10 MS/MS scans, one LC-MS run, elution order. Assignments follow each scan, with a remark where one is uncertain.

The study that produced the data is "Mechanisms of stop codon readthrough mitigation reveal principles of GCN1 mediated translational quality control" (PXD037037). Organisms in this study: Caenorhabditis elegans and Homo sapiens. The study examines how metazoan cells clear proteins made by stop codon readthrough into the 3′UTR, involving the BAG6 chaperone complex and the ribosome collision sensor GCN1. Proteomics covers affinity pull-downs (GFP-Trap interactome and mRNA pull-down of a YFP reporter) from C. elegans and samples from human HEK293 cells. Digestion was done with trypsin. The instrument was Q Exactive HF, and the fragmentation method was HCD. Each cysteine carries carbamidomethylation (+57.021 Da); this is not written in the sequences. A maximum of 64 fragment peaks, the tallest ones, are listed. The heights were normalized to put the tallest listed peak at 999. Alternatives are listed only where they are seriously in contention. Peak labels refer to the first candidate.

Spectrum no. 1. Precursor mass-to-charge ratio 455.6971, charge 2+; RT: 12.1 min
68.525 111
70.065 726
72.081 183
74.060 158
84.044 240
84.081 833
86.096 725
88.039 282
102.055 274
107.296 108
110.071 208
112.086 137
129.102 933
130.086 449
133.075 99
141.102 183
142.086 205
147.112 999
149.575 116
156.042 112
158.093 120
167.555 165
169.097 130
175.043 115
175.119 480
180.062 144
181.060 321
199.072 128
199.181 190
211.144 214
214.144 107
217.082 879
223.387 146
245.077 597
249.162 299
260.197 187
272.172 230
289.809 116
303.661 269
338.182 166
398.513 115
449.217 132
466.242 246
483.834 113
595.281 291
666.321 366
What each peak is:
m/z 175.119: y1
m/z 338.182: y2
m/z 466.242: y3
m/z 595.281: y4
m/z 666.321: y5
m/z 245.077: b2
m/z 158.093: y1-17
m/z 449.217: y3-17
m/z 88.039: a1
m/z 217.082: a2
m/z 84.044: immonium E-18
m/z 102.055: immonium E
m/z 112.086: immonium R-17
Putative peptide: DEAEQYR [99%]
Mods: none; Formula: C37H55N11O16; Monoisotopic mass: 909.3828 Da; Matched intensity: 32%; Backbone bonds with an ion: 5 of 6; Neutral mass: 909.380 Da; Stretches of unproven order: D1-E2

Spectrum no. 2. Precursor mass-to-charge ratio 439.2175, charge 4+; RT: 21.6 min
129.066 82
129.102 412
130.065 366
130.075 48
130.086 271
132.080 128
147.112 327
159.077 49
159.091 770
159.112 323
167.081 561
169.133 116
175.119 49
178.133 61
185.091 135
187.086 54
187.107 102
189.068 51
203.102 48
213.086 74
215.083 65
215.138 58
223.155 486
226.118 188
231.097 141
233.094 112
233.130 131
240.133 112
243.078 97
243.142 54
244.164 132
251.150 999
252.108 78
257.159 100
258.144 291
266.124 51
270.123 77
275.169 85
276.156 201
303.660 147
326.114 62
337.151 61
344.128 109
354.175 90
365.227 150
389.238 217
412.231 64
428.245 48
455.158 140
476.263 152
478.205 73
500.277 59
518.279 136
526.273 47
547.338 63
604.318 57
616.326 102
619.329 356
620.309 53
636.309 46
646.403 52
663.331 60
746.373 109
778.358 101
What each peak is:
m/z 147.112: y1
m/z 275.169: y2
m/z 412.231: y3
m/z 526.273: y4
m/z 663.331: y5
m/z 778.358: y6
m/z 251.150: b2
m/z 476.263: b4
m/z 604.318: b5
m/z 129.102: y1-18
m/z 130.086: y1-17
m/z 257.159: y2-18
m/z 258.144: y2-17
m/z 223.155: a2
m/z 354.175: PQQ internal
m/z 159.091: immonium W
Putative peptide: HLPQQWSVDHNHQK [99%]
Mods: none; Formula: C77H112N26O22; Monoisotopic mass: 1752.8444 Da; Matched intensity: 43%; Backbone bonds with an ion: 9 of 13; Neutral mass: 1752.841 Da; Stretches of unproven order: H1-L2, P3-Q4, W6-V8

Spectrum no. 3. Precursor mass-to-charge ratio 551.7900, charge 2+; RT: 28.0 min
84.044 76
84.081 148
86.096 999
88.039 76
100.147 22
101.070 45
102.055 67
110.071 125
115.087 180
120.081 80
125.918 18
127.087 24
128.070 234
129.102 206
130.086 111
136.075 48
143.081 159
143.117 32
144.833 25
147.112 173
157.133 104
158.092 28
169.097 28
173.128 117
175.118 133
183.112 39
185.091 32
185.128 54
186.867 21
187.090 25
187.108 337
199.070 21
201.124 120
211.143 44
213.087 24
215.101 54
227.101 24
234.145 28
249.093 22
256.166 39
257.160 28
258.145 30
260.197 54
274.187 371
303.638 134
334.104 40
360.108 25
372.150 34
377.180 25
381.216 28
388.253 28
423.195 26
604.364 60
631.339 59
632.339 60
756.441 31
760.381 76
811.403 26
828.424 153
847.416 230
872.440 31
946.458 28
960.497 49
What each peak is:
m/z 147.112: y1
m/z 260.197: y2
m/z 388.253: y3
m/z 631.339: y5
m/z 760.381: y6
m/z 847.416: y7
m/z 960.497: y8
m/z 143.081: b2
m/z 256.166: b3
m/z 129.102: y1-18
m/z 130.086: y1-17
m/z 115.087: a2
m/z 372.150: NEQ internal
m/z 84.044: immonium E-18
m/z 84.081: immonium K-17
m/z 86.096: immonium L/I
m/z 101.070: immonium Q
m/z 102.055: immonium E
Putative peptide: AALSENEQLK [99%]
Mods: none; Formula: C46H79N13O18; Monoisotopic mass: 1101.5666 Da; Matched intensity: 47%; Backbone bonds with an ion: 7 of 9; Neutral mass: 1101.565 Da; Stretches of unproven order: N6-E7

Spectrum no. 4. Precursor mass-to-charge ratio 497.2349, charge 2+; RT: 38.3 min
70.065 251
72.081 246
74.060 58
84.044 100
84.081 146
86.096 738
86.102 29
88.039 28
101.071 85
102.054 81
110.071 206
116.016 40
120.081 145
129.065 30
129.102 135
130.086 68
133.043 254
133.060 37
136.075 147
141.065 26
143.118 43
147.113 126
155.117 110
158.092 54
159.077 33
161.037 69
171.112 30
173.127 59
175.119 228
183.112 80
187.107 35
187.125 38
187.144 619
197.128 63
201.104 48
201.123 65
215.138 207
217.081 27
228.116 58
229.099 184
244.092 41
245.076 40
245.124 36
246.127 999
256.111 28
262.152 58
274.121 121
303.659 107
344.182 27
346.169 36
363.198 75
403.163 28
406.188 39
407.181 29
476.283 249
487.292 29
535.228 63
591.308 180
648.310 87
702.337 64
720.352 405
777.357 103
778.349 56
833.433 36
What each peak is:
m/z 175.119: y1
m/z 262.152: y2
m/z 363.198: y3
m/z 476.283: y4
m/z 591.308: y5
m/z 720.352: y6
m/z 833.433: y7
m/z 274.121: b2
m/z 403.163: b3
m/z 158.092: y1-17
m/z 245.124: y2-17
m/z 346.169: y3-17
m/z 702.337: y6-18
m/z 256.111: b2-18
m/z 133.043: a1
m/z 246.127: a2
m/z 217.081: ED-28 internal
m/z 245.076: ED internal
m/z 74.060: immonium T
m/z 84.044: immonium E-18
m/z 86.096: immonium L/I
m/z 88.039: immonium D
m/z 102.054: immonium E
Putative peptide: CLEDLTSR [99%]
Mods: only the fixed ones; Formula: C39H68N12O16S; Monoisotopic mass: 992.4597 Da; Matched intensity: 49%; Backbone bonds with an ion: 7 of 7; Neutral mass: 992.455 Da; Stretches of unproven order: none
Probably mixed in: TLEIEACR/2 at m/z 496.25, with b2 215.138, b3 344.182, y3 406.188, y4 535.228, y5 648.310, y6 777.357

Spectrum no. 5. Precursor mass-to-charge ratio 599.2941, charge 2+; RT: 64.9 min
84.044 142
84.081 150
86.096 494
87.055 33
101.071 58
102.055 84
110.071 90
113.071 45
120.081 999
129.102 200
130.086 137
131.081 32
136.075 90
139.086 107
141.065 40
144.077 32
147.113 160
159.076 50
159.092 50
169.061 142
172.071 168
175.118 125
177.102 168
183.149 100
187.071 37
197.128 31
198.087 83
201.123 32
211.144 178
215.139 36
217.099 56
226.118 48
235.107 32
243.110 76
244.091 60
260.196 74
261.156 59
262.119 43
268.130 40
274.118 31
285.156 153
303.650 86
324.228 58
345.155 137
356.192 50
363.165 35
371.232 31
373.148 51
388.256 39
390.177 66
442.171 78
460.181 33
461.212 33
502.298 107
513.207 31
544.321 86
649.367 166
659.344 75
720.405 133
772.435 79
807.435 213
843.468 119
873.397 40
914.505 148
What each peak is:
m/z 147.113: y1
m/z 260.196: y2
m/z 388.256: y3
m/z 502.298: y4
m/z 649.367: y5
m/z 720.405: y6
m/z 807.435: y7
m/z 187.071: b2
m/z 244.091: b3
m/z 129.102: y1-18
m/z 130.086: y1-17
m/z 371.232: y3-17
m/z 169.061: b2-18
m/z 373.148: b4-18
m/z 460.181: b5-18
m/z 102.055: a1
m/z 159.076: a2
m/z 217.099: FS-18 internal
m/z 235.107: FS internal
m/z 243.110: NQ internal
m/z 262.119: FN internal
m/z 363.165: GFSA internal
m/z 390.177: FNQ internal
m/z 461.212: AFNQ internal
m/z 84.044: immonium E-18
m/z 84.081: immonium K-17
m/z 86.096: immonium L/I
m/z 87.055: immonium N
m/z 101.071: immonium Q
m/z 120.081: immonium F
Putative peptide: EGGFSAFNQLK [90%]
Mods: none; Formula: C54H80N14O17; Monoisotopic mass: 1196.5826 Da; Matched intensity: 59%; Backbone bonds with an ion: 9 of 10; Neutral mass: 1196.574 Da; Stretches of unproven order: E1-G2
Probably mixed in: NGLAALDANIAR/2 at m/z 599.83, with b2 172.071, y1 175.118, b3 285.156, b4 356.192, y5 544.321, y6 659.344, y7 772.435, y8 843.468, y9 914.505

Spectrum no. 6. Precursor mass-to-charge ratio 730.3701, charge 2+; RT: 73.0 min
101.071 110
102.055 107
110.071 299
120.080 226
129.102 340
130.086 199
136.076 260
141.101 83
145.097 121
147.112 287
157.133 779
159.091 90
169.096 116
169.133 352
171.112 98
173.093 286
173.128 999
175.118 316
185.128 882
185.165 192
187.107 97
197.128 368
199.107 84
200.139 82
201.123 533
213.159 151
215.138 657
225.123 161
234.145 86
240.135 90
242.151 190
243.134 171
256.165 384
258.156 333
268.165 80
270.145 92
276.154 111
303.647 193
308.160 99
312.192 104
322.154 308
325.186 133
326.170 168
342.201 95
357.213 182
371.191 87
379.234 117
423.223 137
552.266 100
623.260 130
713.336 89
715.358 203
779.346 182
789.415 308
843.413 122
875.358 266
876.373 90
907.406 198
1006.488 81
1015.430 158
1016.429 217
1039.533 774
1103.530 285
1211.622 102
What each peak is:
m/z 175.118: y1
m/z 322.154: y2
m/z 623.260: y4
m/z 779.346: y6
m/z 907.406: y7
m/z 1103.530: y9
m/z 552.266: y9^2
m/z 185.128: b2
m/z 256.165: b3
m/z 357.213: b4
m/z 258.156: y2-64
m/z 843.413: y7-64
m/z 1039.533: y9-64
m/z 1211.622: y11-64
m/z 157.133: a2
m/z 270.145: ATP internal
m/z 325.186: PVQ internal
m/z 101.071: immonium Q
m/z 159.091: immonium W
Putative peptide: AIATPVQGVWDM(+15.99)R [99%]
Mods: oxidation on M12; Formula: C64H102N18O19S; Monoisotopic mass: 1458.7289 Da; Matched intensity: 37%; Backbone bonds with an ion: 8 of 12; Neutral mass: 1458.726 Da; Stretches of unproven order: A1-I2, P5-V6, G8-V9, W10-D11

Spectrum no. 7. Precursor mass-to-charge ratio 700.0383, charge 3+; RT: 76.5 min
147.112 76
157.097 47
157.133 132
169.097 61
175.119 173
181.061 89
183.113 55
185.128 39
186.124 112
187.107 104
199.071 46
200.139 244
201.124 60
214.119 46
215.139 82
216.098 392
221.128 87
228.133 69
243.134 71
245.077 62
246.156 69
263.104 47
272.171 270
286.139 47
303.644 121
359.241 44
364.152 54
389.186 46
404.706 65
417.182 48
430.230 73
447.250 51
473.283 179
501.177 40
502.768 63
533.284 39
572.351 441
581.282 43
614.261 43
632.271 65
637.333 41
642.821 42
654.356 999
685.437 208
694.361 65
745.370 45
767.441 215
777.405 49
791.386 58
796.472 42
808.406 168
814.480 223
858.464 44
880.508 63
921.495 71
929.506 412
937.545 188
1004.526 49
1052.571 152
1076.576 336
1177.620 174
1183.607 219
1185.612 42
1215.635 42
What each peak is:
m/z 175.119: y1
m/z 246.156: y2
m/z 430.230: y8^2
m/z 921.495: y16^2
m/z 1076.576: b10
m/z 777.405: b14^2
m/z 694.361: parent-17^3
Putative peptide: AGQKLIDVNHYAKDEVAAR [90%]
Mods: none; Formula: C91H148N28O29; Monoisotopic mass: 2097.0967 Da; Matched intensity: 11%; Backbone bonds with an ion: 6 of 18; Neutral mass: 2097.093 Da; Stretches of unproven order: A1-Q3, K4-H10, A12-D14, E15-A17
Probably mixed in: SQMDGLIPGVEPR/2 at m/z 699.86, with b2 216.098, y2 272.171, b6 632.271, y6 654.356, y7 767.441, y9 937.545, y10 1052.571, y11 1183.607

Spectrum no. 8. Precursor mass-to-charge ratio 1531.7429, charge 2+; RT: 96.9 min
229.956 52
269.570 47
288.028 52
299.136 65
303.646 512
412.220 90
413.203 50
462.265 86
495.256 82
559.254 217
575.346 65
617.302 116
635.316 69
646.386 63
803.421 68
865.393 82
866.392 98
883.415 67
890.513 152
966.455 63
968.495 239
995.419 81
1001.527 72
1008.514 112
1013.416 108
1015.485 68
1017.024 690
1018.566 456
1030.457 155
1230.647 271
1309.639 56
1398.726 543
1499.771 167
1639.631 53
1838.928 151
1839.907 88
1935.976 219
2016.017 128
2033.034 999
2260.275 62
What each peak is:
m/z 462.265: y4
m/z 575.346: y5
m/z 646.386: y6
m/z 890.513: y8
m/z 1018.566: y9
m/z 1230.647: y11
m/z 1398.726: y13
m/z 1499.771: y14
m/z 1838.928: y17
m/z 1935.976: y18
m/z 968.495: y18^2
m/z 2033.034: y19
m/z 1017.024: y19^2
m/z 883.415: b8
m/z 1030.457: b9
m/z 1001.527: y9-17
m/z 2016.017: y19-17
m/z 1008.514: y19-17^2
m/z 865.393: b8-18
m/z 866.392: b8-17
m/z 1013.416: b9-17
m/z 299.136: PSN internal
m/z 413.203: LDPS internal
m/z 559.254: PSNLM(+15.99) internal
m/z 635.316: PPPNQT internal
Putative peptide: ENLDPSNLM(+15.99)PPPNQTPAPDQPFALSTVR [90%]
Mods: oxidation on M9; Formula: C133H208N36O45S; Monoisotopic mass: 3061.4815 Da; Matched intensity: 78%; Backbone bonds with an ion: 12 of 27; Neutral mass: 3061.471 Da; Stretches of unproven order: E1-L8, P12-Q14, P16-A17, P18-D19, P21-F22, S25-R28

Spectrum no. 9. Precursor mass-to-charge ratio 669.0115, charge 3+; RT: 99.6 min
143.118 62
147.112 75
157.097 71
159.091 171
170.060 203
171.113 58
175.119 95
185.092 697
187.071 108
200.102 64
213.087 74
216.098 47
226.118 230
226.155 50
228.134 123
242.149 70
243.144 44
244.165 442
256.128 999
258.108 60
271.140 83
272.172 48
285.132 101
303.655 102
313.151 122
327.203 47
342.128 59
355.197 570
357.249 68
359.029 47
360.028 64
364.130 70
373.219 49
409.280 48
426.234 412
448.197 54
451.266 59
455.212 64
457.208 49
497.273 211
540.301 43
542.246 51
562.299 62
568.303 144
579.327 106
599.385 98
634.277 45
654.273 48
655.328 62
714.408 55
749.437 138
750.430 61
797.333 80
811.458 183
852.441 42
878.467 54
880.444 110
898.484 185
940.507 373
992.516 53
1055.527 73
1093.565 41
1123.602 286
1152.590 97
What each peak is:
m/z 147.112: y1
m/z 244.165: y2
m/z 357.249: y3
m/z 599.385: y5
m/z 714.408: y6
m/z 811.458: y7
m/z 898.484: y8
m/z 1123.602: y10
m/z 562.299: y10^2
m/z 655.328: y12^2
m/z 185.092: b2
m/z 256.128: b3
m/z 355.197: b4
m/z 426.234: b5
m/z 497.273: b6
m/z 568.303: b7
m/z 226.155: y2-18
m/z 157.097: a2
m/z 228.134: a3
m/z 327.203: a4
m/z 143.118: AV-28 internal
m/z 171.113: AV internal
m/z 187.071: GE internal
m/z 200.102: AAG internal
m/z 213.087: PD internal
m/z 216.098: QS internal
m/z 226.118: PQ internal
m/z 242.149: AAV internal
m/z 258.108: AGE internal
m/z 271.140: AAAG internal
m/z 313.151: PQS internal
m/z 342.128: PDE internal
m/z 455.212: PDEL internal
m/z 654.273: PQSPDE internal
Putative peptide: (+42.01)-AAAVAAAGAGEPQSPDELLPK [99%]
Mods: acetylation on the N-terminus; Formula: C87H141N23O31; Monoisotopic mass: 2004.0164 Da; Matched intensity: 70%; Backbone bonds with an ion: 15 of 20; Neutral mass: 2004.013 Da; Stretches of unproven order: A1-A2, G8-A9, G10-E11, P12-Q13, E17-L18
Probably mixed in: HFYWYLTNEGIQYLR/3 at m/z 668.33, with y1 175.119, b2 285.132, b3 448.197, y3 451.266, y4 579.327, b4 634.277, y7 878.467, y8 992.516, y9 1093.565

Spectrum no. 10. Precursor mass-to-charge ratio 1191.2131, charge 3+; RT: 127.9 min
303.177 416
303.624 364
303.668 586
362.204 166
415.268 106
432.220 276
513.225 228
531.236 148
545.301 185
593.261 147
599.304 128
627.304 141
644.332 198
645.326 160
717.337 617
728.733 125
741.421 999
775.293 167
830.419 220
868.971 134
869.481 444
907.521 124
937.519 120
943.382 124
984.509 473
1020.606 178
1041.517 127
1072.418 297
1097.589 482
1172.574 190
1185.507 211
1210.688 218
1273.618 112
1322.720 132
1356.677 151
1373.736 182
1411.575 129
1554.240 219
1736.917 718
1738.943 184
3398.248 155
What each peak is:
m/z 303.177: y2
m/z 432.220: y3
m/z 545.301: y4
m/z 741.421: y6
m/z 869.481: y7
m/z 984.509: y8
m/z 1097.589: y9
m/z 1210.688: y10
m/z 1373.736: y11
m/z 775.293: b7
m/z 943.382: b9
m/z 1072.418: b10
m/z 1185.507: b11
m/z 513.225: PGQTE internal
Putative peptide: M(+15.99)PGQTEDPAELMLENYDTM(+15.99)YLLDQPVLEQR [75%]; M(+15.99)PGQTEDPAELM(+15.99)LENYDTMYLLDQPVLEQR [15%]
These differ only in where the modification sits.
Neutral mass: 3570.617 Da